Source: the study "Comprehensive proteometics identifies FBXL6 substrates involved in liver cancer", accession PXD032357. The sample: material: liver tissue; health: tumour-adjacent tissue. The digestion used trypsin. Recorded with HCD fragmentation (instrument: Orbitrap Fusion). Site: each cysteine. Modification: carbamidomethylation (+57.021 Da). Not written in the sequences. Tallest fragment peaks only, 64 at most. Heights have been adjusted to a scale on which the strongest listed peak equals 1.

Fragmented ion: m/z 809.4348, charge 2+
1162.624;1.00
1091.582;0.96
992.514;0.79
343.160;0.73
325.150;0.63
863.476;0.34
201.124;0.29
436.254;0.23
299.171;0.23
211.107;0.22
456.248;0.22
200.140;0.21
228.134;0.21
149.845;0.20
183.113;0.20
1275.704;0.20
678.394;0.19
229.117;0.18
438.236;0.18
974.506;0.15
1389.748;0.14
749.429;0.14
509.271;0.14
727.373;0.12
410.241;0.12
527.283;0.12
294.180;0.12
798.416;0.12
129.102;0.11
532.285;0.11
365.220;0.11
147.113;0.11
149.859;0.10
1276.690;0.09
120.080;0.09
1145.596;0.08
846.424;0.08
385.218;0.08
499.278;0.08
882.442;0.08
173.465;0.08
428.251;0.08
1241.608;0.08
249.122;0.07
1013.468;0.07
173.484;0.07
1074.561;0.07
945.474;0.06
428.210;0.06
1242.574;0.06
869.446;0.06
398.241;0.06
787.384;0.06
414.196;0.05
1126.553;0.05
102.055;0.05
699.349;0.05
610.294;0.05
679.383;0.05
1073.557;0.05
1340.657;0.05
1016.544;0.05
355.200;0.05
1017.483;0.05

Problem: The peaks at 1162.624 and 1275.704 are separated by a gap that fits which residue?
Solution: The residue mass of leucine or isoleucine (L/I) is 113.084, which matches the gap of 113.080.

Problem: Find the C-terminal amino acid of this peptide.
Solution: Lysine [K].

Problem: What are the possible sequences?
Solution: EVNLAVENAK[GG]AAFK (0.99)

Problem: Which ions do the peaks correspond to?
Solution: 102.055 a1, 120.080 Imm-F, 129.102 y1-18, 147.113 y1, 200.140 internal-NL-28, 201.124 a2, 211.107 b2-18, 228.134 internal-NL, 229.117 b2, 294.180 y2, 299.171 internal-NLA, 325.150 b3-18, 343.160 b3, 365.220 y3, 385.218 internal-AK[GG]A, 398.241 internal-VNLA, 414.196 internal-AVEN, 428.251 a4, 436.254 y4, 438.236 b4-18, 456.248 b4, 509.271 b5-18, 527.283 b5, 532.285 internal-K[GG]AAF, 678.394 y5, 727.373 b13-18^2, 749.429 y6, 863.476 y7, 974.506 y8-18, 992.514 y8, 1074.561 y9-17, 1091.582 y9, 1145.596 y10-17, 1162.624 y10, 1275.704 y11, 1389.748 y12

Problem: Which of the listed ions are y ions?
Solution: y1, y2, y3, y4, y5, y6, y7, y8, y9, y10, y11 and y12.

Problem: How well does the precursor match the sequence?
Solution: theoretical_mz=809.4334; error=+1.7 ppm.

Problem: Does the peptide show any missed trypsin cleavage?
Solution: None present.